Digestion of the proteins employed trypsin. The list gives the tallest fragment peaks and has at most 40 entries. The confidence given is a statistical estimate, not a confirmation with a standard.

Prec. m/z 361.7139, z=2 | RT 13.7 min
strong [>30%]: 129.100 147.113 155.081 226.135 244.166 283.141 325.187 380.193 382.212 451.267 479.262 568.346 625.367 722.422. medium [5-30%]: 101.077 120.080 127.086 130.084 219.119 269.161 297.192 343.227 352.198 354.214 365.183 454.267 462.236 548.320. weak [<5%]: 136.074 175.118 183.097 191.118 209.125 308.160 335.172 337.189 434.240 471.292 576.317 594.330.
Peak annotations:
mz,ion
127.086,a2
130.084,y1-NH3
147.113,y1
155.081,b2
244.166,y2
283.141,int(GPQ)
325.187,int(PQV)
352.198,a4
380.193,b4
382.212,int(GPQV)
451.267,a5
454.267,y4-NH3
462.236,b5-NH3
471.292,y4
479.262,b5
548.320,a6
568.346,y5
576.317,b6
625.367,y6
722.422,prec
ID: PGPQVPK
Est. probability: 99%
Molecular formula: C33H55N9O9
Calculated monoisotopic mass: 721.4123 Da
Error: +1.3 ppm
Matched intensity: 75%
Bond coverage: 6 of 6
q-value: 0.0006
Measured neutral mass: 721.413 Da
Termini: one end was not made by the enzyme